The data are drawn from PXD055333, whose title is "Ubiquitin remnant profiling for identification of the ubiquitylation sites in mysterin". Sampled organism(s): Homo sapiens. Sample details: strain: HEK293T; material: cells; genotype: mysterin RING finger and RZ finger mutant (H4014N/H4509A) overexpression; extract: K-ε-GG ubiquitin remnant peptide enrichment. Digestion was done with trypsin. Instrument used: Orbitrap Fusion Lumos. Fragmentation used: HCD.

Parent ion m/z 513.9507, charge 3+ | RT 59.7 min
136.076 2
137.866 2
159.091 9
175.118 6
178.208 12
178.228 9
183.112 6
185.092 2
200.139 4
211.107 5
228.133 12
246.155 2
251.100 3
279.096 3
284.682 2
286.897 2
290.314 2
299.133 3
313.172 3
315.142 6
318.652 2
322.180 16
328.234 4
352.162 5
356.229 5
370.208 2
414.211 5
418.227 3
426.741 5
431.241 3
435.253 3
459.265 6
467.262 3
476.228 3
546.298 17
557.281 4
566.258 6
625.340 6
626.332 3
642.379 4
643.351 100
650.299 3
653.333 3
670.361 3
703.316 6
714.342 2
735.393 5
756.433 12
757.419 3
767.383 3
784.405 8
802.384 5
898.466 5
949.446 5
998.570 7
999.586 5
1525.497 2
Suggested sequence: LNWQK(+114.04)LPSNVAR - 99%
Formula: C68H110N22O19 | Calculated mass: 1538.8318 Da | Bond coverage: 9 of 11 | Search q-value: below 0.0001 | Source protein: Inverted formin-2 (INF2, Q27J81) | Residues: 567-578 | Species: Homo sapiens | Observed mass: 1538.830 Da
Fragment assignments: y(1) = 175.118, y(2) = 246.155, y(4) = 459.265, y(5) = 546.298, y(6) = 643.351, y(6)^2 = 322.180, y(7) = 756.433, y(8) = 998.570, b(2) = 228.133, b(3) = 414.211, b(5) = 784.405, y(6)-18 = 625.340, y(6)-18^2 = 313.172, y(7)-17^2 = 370.208, b(2)-17 = 211.107, b(5)-17 = 767.383, a(2) = 200.139, internal PS = 185.092, internal PSN = 299.133, internal WQ = 315.142, internal K(+114.04)L-28 = 328.234, internal K(+114.04)L = 356.229, internal WQK(+114.04) = 557.281, internal WQK(+114.04)L = 670.361, imm(W) = 159.091